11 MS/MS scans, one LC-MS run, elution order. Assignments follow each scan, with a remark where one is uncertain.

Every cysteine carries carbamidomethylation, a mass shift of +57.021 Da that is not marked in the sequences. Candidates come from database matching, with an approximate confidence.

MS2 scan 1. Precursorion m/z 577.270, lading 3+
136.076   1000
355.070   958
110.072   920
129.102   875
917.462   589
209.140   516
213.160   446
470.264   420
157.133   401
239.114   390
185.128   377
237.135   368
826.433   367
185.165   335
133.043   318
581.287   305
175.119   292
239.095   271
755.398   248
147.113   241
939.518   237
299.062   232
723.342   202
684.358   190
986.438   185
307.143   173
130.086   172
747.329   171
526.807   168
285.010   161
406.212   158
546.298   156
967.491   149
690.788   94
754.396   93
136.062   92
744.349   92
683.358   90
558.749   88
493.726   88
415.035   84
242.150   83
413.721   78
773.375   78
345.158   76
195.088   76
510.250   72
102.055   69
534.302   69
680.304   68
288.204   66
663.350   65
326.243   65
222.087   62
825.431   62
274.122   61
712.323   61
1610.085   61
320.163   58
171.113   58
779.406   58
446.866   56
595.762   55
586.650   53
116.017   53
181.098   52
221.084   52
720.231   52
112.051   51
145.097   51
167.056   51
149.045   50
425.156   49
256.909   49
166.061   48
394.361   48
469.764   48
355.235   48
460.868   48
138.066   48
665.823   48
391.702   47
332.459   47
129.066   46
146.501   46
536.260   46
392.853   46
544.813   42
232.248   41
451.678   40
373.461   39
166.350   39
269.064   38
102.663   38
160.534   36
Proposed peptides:
- HVLCAYCYEKVCK - 0.99
Formula: C75H116N20O21S3 | Organism: Homo sapiens | Order taken from the database: H1-V2, C7-Y8
Peak identities:
- 147.11: y1
- 307.14: y2
- 406.21: y3
- 534.30: y4
- 663.35: y5
- 986.44: y7
- 493.73: y7++
- 690.79: y10++
- 747.33: y11++
- 237.14: b2
- 510.25: b4
- 581.29: b5
- 744.35: b6
- 712.32: b11++
- 129.10: y1-H2O
- 130.09: y1-NH3
- 209.14: a2
- 345.16: int. LCA
- 102.06: imm E
- 110.07: imm H
- 133.04: imm C(cam)
- 136.08: imm Y

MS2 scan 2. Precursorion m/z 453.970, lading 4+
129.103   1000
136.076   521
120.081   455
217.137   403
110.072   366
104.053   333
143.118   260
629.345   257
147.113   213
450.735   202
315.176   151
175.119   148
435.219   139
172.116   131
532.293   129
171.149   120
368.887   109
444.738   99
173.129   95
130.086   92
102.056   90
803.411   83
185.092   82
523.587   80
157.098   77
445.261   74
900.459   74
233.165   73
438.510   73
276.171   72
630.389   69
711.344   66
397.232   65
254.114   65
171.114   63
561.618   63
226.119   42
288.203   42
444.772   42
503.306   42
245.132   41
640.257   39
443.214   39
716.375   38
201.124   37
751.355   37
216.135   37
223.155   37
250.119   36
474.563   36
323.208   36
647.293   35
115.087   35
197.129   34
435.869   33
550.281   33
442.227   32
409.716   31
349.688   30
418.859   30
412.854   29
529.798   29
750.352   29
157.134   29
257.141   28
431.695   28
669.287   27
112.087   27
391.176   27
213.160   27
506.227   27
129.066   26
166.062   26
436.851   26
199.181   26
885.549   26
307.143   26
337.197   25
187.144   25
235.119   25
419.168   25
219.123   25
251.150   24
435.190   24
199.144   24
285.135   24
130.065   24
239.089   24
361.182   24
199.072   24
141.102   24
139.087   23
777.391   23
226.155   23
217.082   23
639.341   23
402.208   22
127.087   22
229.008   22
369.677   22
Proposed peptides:
- MLFKDDYPSSPPKCK - 0.90
Formula: C81H125N19O24S2 | Organism: Homo sapiens | Order taken from the database: M1-L2, P12-K13
Peak identities:
- 147.11: y1
- 307.14: y2
- 532.29: y4
- 629.35: y5
- 315.18: y5++
- 716.38: y6
- 803.41: y7
- 402.21: y7++
- 900.46: y8
- 450.74: y8++
- 647.29: y11++
- 711.34: y12++
- 474.56: y12+++
- 523.59: y13+++
- 245.13: b2
- 750.35: b6
- 129.10: y1-H2O
- 130.09: y1-NH3
- 349.69: y6-H2O++
- 442.23: y8-NH3++
- 217.14: a2
- 157.10: int. PS-CO
- 185.09: int. PS
- 226.16: int. PK
- 276.17: int. FK
- 323.21: int. PPK
- 435.19: int. YPSS
- 506.23: int. FKDD
- 104.05: imm M
- 120.08: imm F
- 136.08: imm Y

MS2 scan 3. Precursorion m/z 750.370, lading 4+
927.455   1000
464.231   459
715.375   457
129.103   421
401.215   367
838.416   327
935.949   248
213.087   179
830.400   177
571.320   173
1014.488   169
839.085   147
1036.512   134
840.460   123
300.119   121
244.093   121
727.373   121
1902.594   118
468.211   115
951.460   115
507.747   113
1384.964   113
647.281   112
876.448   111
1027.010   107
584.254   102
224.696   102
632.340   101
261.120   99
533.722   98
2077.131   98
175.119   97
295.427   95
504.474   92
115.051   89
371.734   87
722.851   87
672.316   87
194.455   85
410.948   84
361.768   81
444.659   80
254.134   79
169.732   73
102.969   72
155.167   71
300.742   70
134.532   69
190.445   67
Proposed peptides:
- GGEQINKIQQ(deam)DSGCKVQISPDSGGLPER - 0.40
- GGEQINKIQ(deam)QDSGCKVQISPDSGGLPER - 0.30
- GGEQINKIQQDSGCKVQISPDSGGLPER via the M+1 peak - 0.10
- GGEQINKIQQDSGCKVQ(deam)ISPDSGGLPER - 0.05
Organism: Homo sapiens
Peak identities under the best match:
- 175.12: y1
- 401.22: y3
- 571.32: y5
- 715.38: y7
- 830.40: y8
- 927.46: y9
- 464.23: y9++
- 1014.49: y10
- 507.75: y10++
- 951.46: y18++
- 876.45: y24+++
- 115.05: b2
- 244.09: b3
- 727.37: b7
- 840.46: b8
- 1036.51: b19++
- 468.21: b5-NH3
- 213.09: int. PD
- 300.12: int. SPD

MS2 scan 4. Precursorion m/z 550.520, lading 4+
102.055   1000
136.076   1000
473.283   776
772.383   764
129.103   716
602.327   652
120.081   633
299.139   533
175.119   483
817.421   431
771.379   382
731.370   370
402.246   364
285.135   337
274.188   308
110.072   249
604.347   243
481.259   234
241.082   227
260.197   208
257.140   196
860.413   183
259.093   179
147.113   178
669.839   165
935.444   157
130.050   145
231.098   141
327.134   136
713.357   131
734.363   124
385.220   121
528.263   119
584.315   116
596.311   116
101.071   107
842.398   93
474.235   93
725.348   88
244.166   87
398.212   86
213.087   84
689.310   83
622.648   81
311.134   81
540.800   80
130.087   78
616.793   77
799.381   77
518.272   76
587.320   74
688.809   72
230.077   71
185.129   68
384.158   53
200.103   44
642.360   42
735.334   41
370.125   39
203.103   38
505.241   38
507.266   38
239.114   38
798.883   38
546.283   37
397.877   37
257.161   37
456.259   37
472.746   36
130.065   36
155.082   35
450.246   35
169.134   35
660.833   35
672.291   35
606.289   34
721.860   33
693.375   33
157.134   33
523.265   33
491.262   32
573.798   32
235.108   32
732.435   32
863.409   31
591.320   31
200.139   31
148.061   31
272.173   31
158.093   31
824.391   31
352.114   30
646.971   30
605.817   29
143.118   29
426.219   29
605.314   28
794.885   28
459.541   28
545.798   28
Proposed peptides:
- KTFNIKNDFTEEEEAQVR via the M+1 peak - 0.90
Formula: C95H148N26O34 | Organism: Homo sapiens | Order taken from the database: K1-N4, N7-D8, F9-T10
Peak identities:
- 175.12: y1
- 274.19: y2
- 402.25: y3
- 473.28: y4
- 602.33: y5
- 731.37: y6
- 860.41: y7
- 491.26: b4
- 604.35: b5
- 732.44: b6
- 481.26: b8++
- 605.31: b10++
- 669.84: b11++
- 734.36: b12++
- 798.88: b13++
- 863.41: b14++
- 158.09: y1-NH3
- 257.16: y2-NH3
- 385.22: y3-NH3
- 456.26: y4-NH3
- 584.32: y5-H2O
- 713.36: y6-H2O
- 842.40: y7-H2O
- 474.24: b4-NH3
- 587.32: b5-NH3
- 472.75: b8-NH3++
- 546.28: b9-NH3++
- 596.31: b10-H2O++
- 660.83: b11-H2O++
- 505.24: int. KNDF
- 101.07: imm Q
- 102.06: imm E
- 120.08: imm F
- 605.82: b10++ 13C
- 799.38: b13++ 13C

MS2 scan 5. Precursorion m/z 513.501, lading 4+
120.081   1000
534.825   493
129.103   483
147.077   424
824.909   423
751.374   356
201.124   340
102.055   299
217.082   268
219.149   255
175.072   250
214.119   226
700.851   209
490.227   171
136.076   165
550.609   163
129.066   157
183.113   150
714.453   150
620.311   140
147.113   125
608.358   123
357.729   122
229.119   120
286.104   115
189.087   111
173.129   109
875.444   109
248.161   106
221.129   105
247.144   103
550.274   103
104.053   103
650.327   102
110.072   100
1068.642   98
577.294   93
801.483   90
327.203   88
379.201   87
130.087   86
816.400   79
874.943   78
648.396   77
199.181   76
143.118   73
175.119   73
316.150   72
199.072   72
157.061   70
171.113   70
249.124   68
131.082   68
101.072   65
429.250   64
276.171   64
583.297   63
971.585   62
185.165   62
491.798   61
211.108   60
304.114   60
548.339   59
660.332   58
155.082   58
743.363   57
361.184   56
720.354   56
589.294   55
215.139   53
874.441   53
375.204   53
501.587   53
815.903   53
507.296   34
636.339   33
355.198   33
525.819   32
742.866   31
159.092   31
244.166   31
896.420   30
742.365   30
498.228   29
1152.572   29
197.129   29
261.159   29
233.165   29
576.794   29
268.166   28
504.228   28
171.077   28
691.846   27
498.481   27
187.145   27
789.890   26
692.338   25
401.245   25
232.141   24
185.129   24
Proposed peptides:
- SSEVFTTFKQEMEKMTK - 0.99
Formula: C89H143N21O30S2 | Organism: Homo sapiens | Order taken from the database: K9-Q10, E11-M12
Peak identities:
- 147.11: y1
- 248.16: y2
- 379.20: y3
- 507.30: y4
- 636.34: y5
- 896.42: y7
- 1152.57: y9
- 576.79: y9++
- 650.33: y10++
- 700.85: y11++
- 751.37: y12++
- 824.91: y13++
- 550.27: y13+++
- 874.44: y14++
- 583.30: y14+++
- 175.07: b2
- 304.11: b3
- 129.10: y1-H2O
- 130.09: y1-NH3
- 504.23: y8-NH3++
- 691.85: y11-H2O++
- 692.34: y11-NH3++
- 742.37: y12-H2O++
- 742.87: y12-NH3++
- 815.90: y13-H2O++
- 816.40: y13-NH3++
- 157.06: b2-H2O
- 286.10: b3-H2O
- 147.08: a2
- 316.15: int. SEV
- 101.07: imm Q
- 102.06: imm E
- 104.05: imm M
- 120.08: imm F
- 550.61: y13+++ 13C
- 874.94: y14++ 13C
- 875.44: y14++ 13C2

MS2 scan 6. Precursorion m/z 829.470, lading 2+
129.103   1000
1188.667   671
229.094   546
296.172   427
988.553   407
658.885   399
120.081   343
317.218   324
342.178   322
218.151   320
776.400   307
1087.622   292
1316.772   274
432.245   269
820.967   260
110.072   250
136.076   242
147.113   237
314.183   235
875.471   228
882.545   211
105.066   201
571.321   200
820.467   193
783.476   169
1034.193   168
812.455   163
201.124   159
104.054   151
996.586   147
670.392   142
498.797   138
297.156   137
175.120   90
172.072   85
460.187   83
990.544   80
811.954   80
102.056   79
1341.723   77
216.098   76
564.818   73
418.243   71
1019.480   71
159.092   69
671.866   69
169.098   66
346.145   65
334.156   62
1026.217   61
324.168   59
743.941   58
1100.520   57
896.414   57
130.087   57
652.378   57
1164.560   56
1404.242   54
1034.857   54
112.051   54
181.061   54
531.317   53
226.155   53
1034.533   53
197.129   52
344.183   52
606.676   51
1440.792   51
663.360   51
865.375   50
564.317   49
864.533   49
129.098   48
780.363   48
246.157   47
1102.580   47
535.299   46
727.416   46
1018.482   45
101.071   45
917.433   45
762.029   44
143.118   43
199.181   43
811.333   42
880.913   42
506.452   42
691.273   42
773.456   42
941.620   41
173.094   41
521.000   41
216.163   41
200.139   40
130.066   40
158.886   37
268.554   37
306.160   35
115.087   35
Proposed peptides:
- GNGIKTVIVNMVDVAK - 0.99
Formula: C72H128N20O22S | Organism: Homo sapiens | Order taken from the database: G1-N2
Peak identities:
- 147.11: y1
- 218.15: y2
- 317.22: y3
- 432.25: y4
- 531.32: y5
- 776.40: y7
- 875.47: y8
- 988.55: y9
- 1087.62: y10
- 1188.67: y11
- 1316.77: y12
- 658.89: y12++
- 743.94: y14++
- 172.07: b2
- 229.09: b3
- 342.18: b4
- 571.32: b6
- 670.39: b7
- 783.48: b8
- 882.55: b9
- 996.59: b10
- 498.80: b10++
- 564.32: b11++
- 1341.72: b13
- 1440.79: b14
- 129.10: y1-H2O
- 130.09: y1-NH3
- 200.14: y2-H2O
- 201.12: y2-NH3
- 324.17: b4-H2O
- 652.38: b7-H2O
- 864.53: b9-H2O
- 314.18: a4
- 820.47: p-H2O++
- 346.15: int. MVD
- 460.19: int. NMVD
- 104.05: imm M
- 820.97: p-H2O++ 13C

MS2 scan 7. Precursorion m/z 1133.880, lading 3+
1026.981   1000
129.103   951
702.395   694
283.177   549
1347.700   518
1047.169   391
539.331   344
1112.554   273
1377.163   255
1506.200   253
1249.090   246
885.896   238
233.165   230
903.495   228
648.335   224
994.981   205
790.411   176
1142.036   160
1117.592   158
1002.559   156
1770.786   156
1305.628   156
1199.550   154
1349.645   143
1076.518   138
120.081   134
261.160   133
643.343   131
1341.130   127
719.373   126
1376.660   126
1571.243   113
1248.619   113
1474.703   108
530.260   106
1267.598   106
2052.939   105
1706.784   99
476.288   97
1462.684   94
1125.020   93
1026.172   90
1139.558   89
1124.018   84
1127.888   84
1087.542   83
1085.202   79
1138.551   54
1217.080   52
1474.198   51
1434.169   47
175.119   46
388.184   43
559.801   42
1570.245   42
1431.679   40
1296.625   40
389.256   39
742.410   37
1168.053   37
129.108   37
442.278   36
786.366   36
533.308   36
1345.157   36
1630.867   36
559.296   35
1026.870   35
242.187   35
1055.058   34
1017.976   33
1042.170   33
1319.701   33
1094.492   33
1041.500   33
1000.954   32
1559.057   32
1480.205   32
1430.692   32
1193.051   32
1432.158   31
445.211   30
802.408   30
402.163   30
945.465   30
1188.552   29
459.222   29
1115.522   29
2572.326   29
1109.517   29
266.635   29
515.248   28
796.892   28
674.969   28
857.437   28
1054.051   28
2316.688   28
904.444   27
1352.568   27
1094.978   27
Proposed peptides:
- FLKSGDAAIVDMVPGKPM(ox)CVESFSDYPPLGR - 0.90
Formula: C151H235N37O46S3 | Order taken from the database: F1-L2, P14-K16, P17-V20, S22-D25, P28-G30
Peak identities:
- 175.12: y1
- 442.28: y4
- 539.33: y5
- 702.40: y6
- 1138.55: y10
- 1267.60: y11
- 1770.79: y15
- 885.90: y15++
- 2052.94: y18
- 1026.98: y18++
- 1076.52: y19++
- 1142.04: y20++
- 1199.55: y21++
- 1249.09: y22++
- 1305.63: y23++
- 1376.66: y25++
- 1434.17: y26++
- 1462.68: y27++
- 1506.20: y28++
- 1570.25: y29++
- 1047.17: y29+++
- 261.16: b2
- 389.26: b3
- 476.29: b4
- 533.31: b5
- 648.34: b6
- 719.37: b7
- 790.41: b8
- 903.50: b9
- 1002.56: b10
- 1117.59: b11
- 559.30: b11++
- 1347.70: b13
- 1349.65: b25++
- 1706.78: y15-CH4SO
- 994.98: y18-CH4SO++
- 1017.98: y18-H2O++
- 1217.08: y22-CH4SO++
- 1296.63: y23-H2O++
- 1430.69: y27-CH4SO++
- 1474.20: y28-CH4SO++
- 233.17: a2
- 1319.70: a13
- 1112.55: p-CH4SO+++
- 1127.89: p-H2O+++
- 242.19: int. LK
- 283.18: int. PGK
- 388.18: int. KSGD
- 445.21: int. VDMV
- 120.08: imm F
- 559.80: b11++ 13C
- 1377.16: y25++ 13C
- 1474.70: y28-CH4SO++ 13C

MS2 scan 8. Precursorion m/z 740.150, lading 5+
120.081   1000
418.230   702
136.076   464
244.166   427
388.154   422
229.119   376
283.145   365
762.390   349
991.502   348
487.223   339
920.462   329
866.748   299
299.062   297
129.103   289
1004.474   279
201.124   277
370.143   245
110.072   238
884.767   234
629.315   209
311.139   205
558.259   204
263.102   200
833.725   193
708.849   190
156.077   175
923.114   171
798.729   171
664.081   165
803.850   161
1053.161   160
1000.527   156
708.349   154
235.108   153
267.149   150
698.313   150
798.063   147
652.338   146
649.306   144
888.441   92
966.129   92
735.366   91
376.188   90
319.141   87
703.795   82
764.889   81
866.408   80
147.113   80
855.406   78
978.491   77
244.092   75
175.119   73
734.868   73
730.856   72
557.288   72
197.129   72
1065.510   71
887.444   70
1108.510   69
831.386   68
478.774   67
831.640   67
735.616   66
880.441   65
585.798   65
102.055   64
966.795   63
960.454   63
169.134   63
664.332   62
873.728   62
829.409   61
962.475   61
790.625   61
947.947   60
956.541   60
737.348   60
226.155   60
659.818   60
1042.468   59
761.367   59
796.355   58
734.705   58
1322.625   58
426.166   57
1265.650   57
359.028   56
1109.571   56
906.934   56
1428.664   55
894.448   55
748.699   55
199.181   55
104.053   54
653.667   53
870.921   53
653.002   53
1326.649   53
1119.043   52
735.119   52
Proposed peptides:
- IDFYFDENPYFENKVLSKEFHLNESGDPSSK via the M+1 peak - 0.80
- IDFYFDEN(deam)PYFENKVLSKEFHLNESGDPSSK - 0.05
The 1 Da shift has two readings: isotope or deamidation.
Organism: Homo sapiens
Peak identities under the best match:
- 147.11: y1
- 418.23: y4
- 831.39: y15++
- 798.06: y21+++
- 1326.65: y23++
- 884.77: y23+++
- 1053.16: y27+++
- 229.12: b2
- 376.19: b3
- 129.10: y1-H2O
- 201.12: a2
- 426.17: int. DFY
- 102.06: imm E
- 110.07: imm H
- 120.08: imm F
- 136.08: imm Y

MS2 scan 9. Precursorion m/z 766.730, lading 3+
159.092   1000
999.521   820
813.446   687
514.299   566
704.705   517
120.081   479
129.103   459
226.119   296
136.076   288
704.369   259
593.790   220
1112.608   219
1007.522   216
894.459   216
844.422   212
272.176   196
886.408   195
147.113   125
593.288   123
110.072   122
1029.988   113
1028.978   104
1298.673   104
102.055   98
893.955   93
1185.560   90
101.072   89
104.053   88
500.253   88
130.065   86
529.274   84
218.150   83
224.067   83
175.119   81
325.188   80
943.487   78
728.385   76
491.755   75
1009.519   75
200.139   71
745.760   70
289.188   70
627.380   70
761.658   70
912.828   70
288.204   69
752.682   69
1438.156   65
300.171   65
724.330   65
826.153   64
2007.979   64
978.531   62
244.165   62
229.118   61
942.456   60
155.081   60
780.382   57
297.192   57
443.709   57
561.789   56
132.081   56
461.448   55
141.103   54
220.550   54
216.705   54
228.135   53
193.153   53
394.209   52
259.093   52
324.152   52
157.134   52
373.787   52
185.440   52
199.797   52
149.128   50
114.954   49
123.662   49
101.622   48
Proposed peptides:
- TGQKNPEMLWLWGELPQAAK via the M+1 peak - 0.90
Formula: C105H161N27O29S | Organism: Homo sapiens | Order taken from the database: T1-N5, P6-M8, G13-E14, P16-Q17
Peak identities:
- 147.11: y1
- 218.15: y2
- 289.19: y3
- 514.30: y5
- 627.38: y6
- 813.45: y8
- 999.52: y9
- 1112.61: y10
- 529.27: b5
- 886.41: b8
- 443.71: b8++
- 500.25: b9++
- 1185.56: b10
- 593.29: b10++
- 1298.67: b11
- 129.10: y1-H2O
- 200.14: y2-H2O
- 491.76: y9-NH3++
- 226.12: int. PQ
- 272.18: int. LW-CO
- 300.17: int. LW
- 101.07: imm Q
- 102.06: imm E
- 104.05: imm M
- 159.09: imm W
- 593.79: b10++ 13C

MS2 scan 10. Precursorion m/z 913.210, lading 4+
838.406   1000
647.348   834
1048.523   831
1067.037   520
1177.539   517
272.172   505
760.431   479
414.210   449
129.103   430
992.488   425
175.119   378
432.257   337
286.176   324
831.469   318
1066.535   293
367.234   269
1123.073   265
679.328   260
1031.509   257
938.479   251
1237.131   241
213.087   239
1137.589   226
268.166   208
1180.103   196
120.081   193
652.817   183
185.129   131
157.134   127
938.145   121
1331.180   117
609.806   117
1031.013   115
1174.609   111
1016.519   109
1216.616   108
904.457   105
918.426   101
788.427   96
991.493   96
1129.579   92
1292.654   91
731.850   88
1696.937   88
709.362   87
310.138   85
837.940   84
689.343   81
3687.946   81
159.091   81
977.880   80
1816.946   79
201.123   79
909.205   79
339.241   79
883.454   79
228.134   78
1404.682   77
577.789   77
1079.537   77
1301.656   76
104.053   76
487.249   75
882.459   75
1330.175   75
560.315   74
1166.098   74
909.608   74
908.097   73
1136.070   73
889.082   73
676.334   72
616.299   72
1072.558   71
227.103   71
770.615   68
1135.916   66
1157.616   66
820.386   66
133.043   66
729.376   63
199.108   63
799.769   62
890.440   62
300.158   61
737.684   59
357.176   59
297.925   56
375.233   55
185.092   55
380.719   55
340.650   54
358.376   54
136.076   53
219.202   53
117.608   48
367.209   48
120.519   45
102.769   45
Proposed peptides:
- REQPPTEPGPQSASEVEKIALNLEGCALSQGSLR via the M+1 peak - 0.70
- REQPPTEPGPQSASEVEKIALN(deam)LEGCALSQGSLR - 0.20
Organism: Homo sapiens
Peak identities under the best match:
- 175.12: y1
- 375.23: y3
- 432.26: y4
- 560.32: y5
- 647.35: y6
- 760.43: y7
- 380.72: y7++
- 831.47: y8
- 991.49: y9
- 1048.52: y10
- 1404.68: y13
- 1137.59: y21++
- 1216.62: y23++
- 414.21: b3
- 709.36: b6
- 838.41: b7
- 992.49: b9
- 652.82: b12++
- 731.85: b14++
- 1031.01: b19++
- 1066.54: b20++
- 1123.07: b21++
- 1180.10: b22++
- 487.25: y9-H2O++
- 820.39: b7-H2O
- 918.43: b8-NH3
- 679.33: b13-H2O++
- 1292.65: b24-NH3++
- 157.13: int. IA-CO
- 185.13: int. IA
- 199.11: int. PT
- 201.12: int. LS
- 227.10: int. EP
- 228.13: int. LN
- 300.16: int. LEG
- 357.18: int. NLE
- 133.04: imm C(cam)
- 1031.51: b19++ 13C
- 1067.04: b20++ 13C

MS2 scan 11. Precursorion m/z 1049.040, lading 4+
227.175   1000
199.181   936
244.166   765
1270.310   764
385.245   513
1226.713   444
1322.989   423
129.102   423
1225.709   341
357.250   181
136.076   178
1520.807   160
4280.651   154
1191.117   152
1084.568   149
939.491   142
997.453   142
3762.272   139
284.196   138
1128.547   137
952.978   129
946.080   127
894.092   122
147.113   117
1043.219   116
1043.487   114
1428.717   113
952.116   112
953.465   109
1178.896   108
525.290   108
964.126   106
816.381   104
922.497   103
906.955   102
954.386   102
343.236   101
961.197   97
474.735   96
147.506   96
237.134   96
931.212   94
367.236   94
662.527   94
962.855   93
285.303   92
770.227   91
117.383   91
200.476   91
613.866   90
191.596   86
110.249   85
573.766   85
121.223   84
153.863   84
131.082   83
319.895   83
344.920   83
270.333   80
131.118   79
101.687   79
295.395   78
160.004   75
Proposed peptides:
- LLGTPTEEQWPSMTKLPDYKPYPMYPATTSLVN(deam)VVPK - 0.90
Formula: C194H298N42O57S2 | Organism: Homo sapiens | Order taken from the database: P5-L16, P17-K20, P21-P23, M24-Y25, P26-V34
Peak identities:
- 147.11: y1
- 244.17: y2
- 343.24: y3
- 1226.71: y12
- 1520.81: y14
- 939.49: y17++
- 1191.12: y21++
- 1270.31: y33+++
- 1322.99: y35+++
- 227.18: b2
- 284.20: b3
- 385.25: b4
- 906.96: b16++
- 129.10: y1-H2O
- 367.24: b4-H2O
- 199.18: a2
- 357.25: a4
- 136.08: imm Y

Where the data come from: Derived from Homo sapiens. Conditions of this sample: strain: K562; material: cytoplasmic fraction; extract: total protein; method: nanoLC-MS/MS Q Exactive Plus, data-dependent. The peptides result from digestion with trypsin. Fragmentation type: HCD.